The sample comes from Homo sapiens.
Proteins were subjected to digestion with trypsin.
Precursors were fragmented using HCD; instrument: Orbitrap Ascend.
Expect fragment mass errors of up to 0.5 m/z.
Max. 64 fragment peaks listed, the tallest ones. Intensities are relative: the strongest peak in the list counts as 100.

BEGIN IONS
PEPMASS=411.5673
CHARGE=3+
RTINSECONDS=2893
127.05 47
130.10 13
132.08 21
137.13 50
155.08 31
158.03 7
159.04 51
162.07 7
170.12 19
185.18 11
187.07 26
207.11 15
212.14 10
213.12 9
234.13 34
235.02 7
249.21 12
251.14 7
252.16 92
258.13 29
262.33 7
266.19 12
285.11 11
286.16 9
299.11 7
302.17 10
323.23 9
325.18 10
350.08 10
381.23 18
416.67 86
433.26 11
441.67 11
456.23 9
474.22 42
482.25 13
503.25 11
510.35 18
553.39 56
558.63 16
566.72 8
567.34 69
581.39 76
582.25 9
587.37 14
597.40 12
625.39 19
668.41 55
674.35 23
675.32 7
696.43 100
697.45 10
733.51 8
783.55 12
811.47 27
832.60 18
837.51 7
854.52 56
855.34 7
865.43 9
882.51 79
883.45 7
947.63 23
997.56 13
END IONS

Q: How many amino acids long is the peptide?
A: 10 residues long.

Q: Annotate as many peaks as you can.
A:
155.08 y1+
252.16 y2+
323.23 y3+
162.07 y3++
733.51 y6+
832.60 y7+
416.67 y7++
947.63 y8+
474.22 y8++
456.23 b7++
137.13 y1-H2O+
234.13 y2-H2O+
258.13 a2+
482.25 b4-H2O+ or b8-H2O++
567.34 y5+ or y9++
159.04 Imm-W

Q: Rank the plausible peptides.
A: VWDVR(+10.01)PFAPK(+8.01), probability 0.99

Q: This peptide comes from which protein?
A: U5 small nuclear ribonucleoprotein 40 kDa protein (SNRNP40, Q96DI7), residues 261 to 270.